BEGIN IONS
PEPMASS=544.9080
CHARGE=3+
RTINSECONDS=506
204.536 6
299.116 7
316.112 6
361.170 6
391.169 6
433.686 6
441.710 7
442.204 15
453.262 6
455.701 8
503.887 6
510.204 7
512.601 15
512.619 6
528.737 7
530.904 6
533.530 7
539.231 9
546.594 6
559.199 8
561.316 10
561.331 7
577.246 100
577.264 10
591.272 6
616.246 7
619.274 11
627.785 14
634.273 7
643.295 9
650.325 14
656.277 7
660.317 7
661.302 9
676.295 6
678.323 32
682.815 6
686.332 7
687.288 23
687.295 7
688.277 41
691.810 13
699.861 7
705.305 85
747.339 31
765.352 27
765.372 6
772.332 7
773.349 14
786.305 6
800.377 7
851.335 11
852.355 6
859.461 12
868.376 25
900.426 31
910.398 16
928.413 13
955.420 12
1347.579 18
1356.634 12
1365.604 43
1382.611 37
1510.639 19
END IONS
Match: SYQK(cam)NSYQDAEDK
Certainty: likely
Fragment assignments: 316.11 -> internal DAE | 455.70 -> b7-H2O++ | 528.74 -> b8++ | 539.23 -> precursor-NH3+++ | 577.25 -> y5 | 619.27 -> y10-NH3++ | 627.79 -> y10++ | 650.33 -> a5 | 660.32 -> b5-H2O | 661.30 -> b5-NH3 | 678.32 -> b5 | 682.82 -> y11-H2O++ | 687.30 -> y6-H2O | 688.28 -> y6-NH3 | 691.81 -> y11++ | 705.31 -> y6 | 747.34 -> b6-H2O | 765.35 -> b6 | 773.35 -> y12++ | 851.34 -> y7-NH3 | 868.38 -> y7 | 900.43 -> a7 | 910.40 -> b7-H2O | 928.41 -> b7 | 1365.60 -> y11-NH3 | 1382.61 -> y11

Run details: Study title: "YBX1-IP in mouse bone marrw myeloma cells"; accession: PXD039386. Derived from Mus musculus. Proteins interacting with YBX1 were immunoprecipitated from total lysate of mouse bone marrow myeloma cells using a YBX1 antibody and identified by mass spectrometry. The sample: material: bone marrow myeloma cells; treatment: immunoprecipitation with anti-YBX1 antibody; extract: YBX1 immunoprecipitate, in-gel trypsin digest. Digestion protease: trypsin. The measurements used Q Exactive HF as the mass spectrometer and CID for fragmentation.